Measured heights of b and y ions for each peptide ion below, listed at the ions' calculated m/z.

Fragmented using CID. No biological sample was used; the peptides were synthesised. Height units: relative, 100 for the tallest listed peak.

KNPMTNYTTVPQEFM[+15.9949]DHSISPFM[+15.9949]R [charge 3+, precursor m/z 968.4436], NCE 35
1753.77   10% [y14]
1504.71   3% [b13]
1388.11   13% [y23^2]
1365.11   3% [b23^2]
1331.09   87% [y22^2]
1291.59   10% [b22^2]
1282.57   6% [y21^2]
1252.54   3% [y10]
1218.05   10% [b21^2]
1217.05   23% [y20^2]
1169.53   16% [b20^2]
1166.52   23% [y19^2]
1150.56   48% [b10]
1126.01   16% [b19^2]
1109.50   26% [y18^2]
1105.51   6% [y9]
1069.47   6% [b18^2]
1051.49   6% [b9]
1027.97   16% [y17^2]
1025.95   6% [b17^2]
990.48   10% [y8]
977.45   6% [y16^2]
957.42   3% [b16^2]
950.44   29% [b8]
877.39   100% [y14^2]
853.42   19% [y7]
849.39   6% [b7]
828.86   6% [y13^2]
826.39   6% [b14^2]
766.39   10% [y6]
764.83   13% [y12^2]
700.31   10% [y11^2]
653.31   23% [y5]
626.78   3% [y10^2]
572.29   3% [b5]
566.28   13% [y4]
495.74   6% [y8^2]

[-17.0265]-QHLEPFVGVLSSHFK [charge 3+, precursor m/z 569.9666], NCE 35
1103.59   2% [b10]
990.50   40% [b9]
973.55   5% [y9]
891.44   66% [b8]
874.48   33% [y8]
834.41   16% [b7]
817.46   6% [y7]
798.93   4% [y14^2]
781.39   12% [b14^2]
735.35   36% [b6]
730.40   45% [y13^2]
718.39   52% [y6]
707.86   10% [b13^2]
673.86   14% [y12^2]
639.33   2% [b12^2]
609.34   34% [y11^2]
605.30   100% [y5]
595.81   8% [b11^2]
588.28   9% [b5]
560.81   34% [y10^2]
552.30   73% [b10^2]
518.27   42% [y4]
495.76   16% [b9^2]
491.22   37% [b4]
487.28   12% [y9^2]
446.22   15% [b8^2]
437.74   25% [y8^2]
431.24   6% [y3]
417.71   6% [b7^2]
409.23   32% [y7^2]
368.18   3% [b6^2]
362.18   12% [b3]
359.70   17% [y6^2]
303.16   2% [y5^2]
294.18   12% [y2]
249.10   20% [b2]
246.12   1% [b4^2]

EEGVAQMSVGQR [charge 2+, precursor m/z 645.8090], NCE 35
1116.50   4% [b11]
1032.53   12% [y10]
988.44   2% [b10]
975.50   3% [y9]
931.42   7% [b9]
876.44   100% [y8]
832.35   73% [b8]
805.40   60% [y7]
745.32   8% [b7]
677.34   66% [y6]
614.28   12% [b6]
581.29   8% [y11^2]
546.30   61% [y5]
516.77   11% [y10^2]
488.26   3% [y9^2]
486.22   6% [b5]
459.27   26% [y4]
438.72   4% [y8^2]
415.18   7% [b4]
403.20   1% [y7^2]
360.20   46% [y3]
339.17   3% [y6^2]
316.11   3% [b3]
303.18   5% [y2]
259.09   2% [b2]

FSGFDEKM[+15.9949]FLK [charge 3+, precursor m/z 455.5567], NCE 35
609.78   76% [b10^2]
565.78   100% [y9^2]
554.22   12% [b5]
537.27   3% [y8^2]
407.27   3% [y3]
406.22   35% [y6^2]
235.11   8% [b2]